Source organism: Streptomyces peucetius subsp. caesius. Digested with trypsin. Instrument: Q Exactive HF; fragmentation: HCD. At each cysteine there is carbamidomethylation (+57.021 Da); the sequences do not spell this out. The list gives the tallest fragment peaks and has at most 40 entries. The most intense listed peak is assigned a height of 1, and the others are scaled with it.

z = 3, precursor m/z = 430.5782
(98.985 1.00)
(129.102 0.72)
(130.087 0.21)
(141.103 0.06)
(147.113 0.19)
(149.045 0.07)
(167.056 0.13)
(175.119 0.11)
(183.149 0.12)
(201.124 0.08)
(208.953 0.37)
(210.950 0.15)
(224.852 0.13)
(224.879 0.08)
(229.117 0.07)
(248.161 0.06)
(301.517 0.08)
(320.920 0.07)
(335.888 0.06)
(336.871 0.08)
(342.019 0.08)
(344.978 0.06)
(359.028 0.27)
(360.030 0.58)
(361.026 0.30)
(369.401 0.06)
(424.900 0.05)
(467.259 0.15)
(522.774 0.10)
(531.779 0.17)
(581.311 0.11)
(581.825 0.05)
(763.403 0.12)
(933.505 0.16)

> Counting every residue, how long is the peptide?
13 residues.

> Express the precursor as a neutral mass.
1288.713 Da, where the mass equals 3 times (m/z − 1.00728).

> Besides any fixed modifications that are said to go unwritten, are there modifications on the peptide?
No modification to report.

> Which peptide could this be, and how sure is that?
KVEGLGSRSGATK
Certainty: 99%

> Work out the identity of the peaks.
129.10 = y1-H2O, 130.09 = y1-NH3, 147.11 = y1, 248.16 = y2, 424.90 = precursor-NH3+++, 467.26 = y10++, 522.77 = y11-H2O++, 531.78 = y11++, 581.31 = y12++, 763.40 = y8, 933.51 = y10

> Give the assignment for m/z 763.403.
The peak at m/z 763.403 is y8: the last 8 residues (GSRSGATK), charge 1+.

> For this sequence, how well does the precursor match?
Referenced to the computed m/z of 430.5772, the error is +2.2 ppm.

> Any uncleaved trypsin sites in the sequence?
2, located after K1 and R8.